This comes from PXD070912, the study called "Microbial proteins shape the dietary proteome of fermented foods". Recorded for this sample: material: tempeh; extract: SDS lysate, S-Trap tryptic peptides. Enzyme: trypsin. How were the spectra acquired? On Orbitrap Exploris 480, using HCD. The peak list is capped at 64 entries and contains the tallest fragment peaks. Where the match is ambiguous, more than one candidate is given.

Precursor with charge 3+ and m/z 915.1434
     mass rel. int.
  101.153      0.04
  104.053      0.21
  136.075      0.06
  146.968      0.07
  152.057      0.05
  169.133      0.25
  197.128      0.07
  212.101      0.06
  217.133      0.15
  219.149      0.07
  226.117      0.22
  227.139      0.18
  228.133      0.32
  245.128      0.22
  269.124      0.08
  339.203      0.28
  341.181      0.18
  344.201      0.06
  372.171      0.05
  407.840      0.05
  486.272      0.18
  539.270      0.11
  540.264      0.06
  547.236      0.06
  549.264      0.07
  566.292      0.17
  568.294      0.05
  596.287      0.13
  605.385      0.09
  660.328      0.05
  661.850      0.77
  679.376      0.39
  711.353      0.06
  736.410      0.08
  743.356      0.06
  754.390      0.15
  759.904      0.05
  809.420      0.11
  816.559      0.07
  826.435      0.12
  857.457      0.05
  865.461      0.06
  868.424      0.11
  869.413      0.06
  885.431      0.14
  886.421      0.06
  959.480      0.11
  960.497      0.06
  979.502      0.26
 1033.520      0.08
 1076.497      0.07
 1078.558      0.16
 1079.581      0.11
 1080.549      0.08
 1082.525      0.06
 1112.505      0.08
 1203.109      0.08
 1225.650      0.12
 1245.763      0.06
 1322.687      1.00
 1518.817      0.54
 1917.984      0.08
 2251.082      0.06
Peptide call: (ac)-ALNPQLFPNGMPVPFVNEMFVLAR
Estimated probability: 99%
Modifications: acetylation on the N-terminus; Molecular formula: C128H195N31O32S2; Monoisotopic mass: 2742.4026 Da; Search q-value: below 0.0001
Annotation:
  104.053 imm M
  169.133 internal PV-CO
  197.128 internal PV
  212.101 internal NP
  217.133 internal FP-CO
  226.117 internal PQ
  227.139 b2
  228.133 internal LN
  245.128 internal FP
  269.124 internal PNG
  339.203 internal PQL
  341.181 b3
  486.272 internal PQLF
  549.264 b5-NH3
  566.292 b5
  596.287 internal PNGMPV
  605.385 y5
  661.850 y11++
  679.376 b6
  736.410 y6
  759.904 y13++
  809.420 b7-NH3
  826.435 b7
  865.461 y7
  959.480 y17++
  979.502 y8
  1078.558 y9
  1080.549 y19-H2O++
  1225.650 y10
  1322.687 y11
  1518.817 y13
  1917.984 y17